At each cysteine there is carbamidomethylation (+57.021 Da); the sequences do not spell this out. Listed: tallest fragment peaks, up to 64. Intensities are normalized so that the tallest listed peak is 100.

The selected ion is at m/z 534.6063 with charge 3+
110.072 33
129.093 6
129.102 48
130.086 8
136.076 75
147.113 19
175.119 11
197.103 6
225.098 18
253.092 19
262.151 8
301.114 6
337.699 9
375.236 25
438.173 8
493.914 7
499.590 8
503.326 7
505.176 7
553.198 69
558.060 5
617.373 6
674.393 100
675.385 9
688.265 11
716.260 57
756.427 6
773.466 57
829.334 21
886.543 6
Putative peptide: (fo)-SHGQDYLVGNKLSR, 0.80; or S(fo)HGQDYLVGNKLSR, 0.05
Too few site-determining ions to place the modification firmly.
Observed mass: 1600.797 Da
Ion assignments under the best match: 110.072 (H immonium), 136.076 (Y immonium), 175.119 (y1), 225.098 (a2), 253.092 (b2), 262.151 (y2), 301.114 (int(GQD)), 337.699 (y6++), 375.236 (y3), 438.173 (b4), 503.326 (y4), 553.198 (b5), 617.373 (y5), 674.393 (y6), 688.265 (a6), 716.260 (b6), 756.427 (y7-NH3), 773.466 (y7), 829.334 (b7), 886.543 (y8)

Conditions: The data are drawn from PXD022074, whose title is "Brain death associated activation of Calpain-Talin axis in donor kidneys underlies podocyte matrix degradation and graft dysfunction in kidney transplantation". The origin of the sample is Homo sapiens. Experimental condition: run type: fraction series; material: kidney cortex biopsy, pooled; fraction: gel slice 19. The sample was digested using trypsin. Instrument | Q Exactive HF.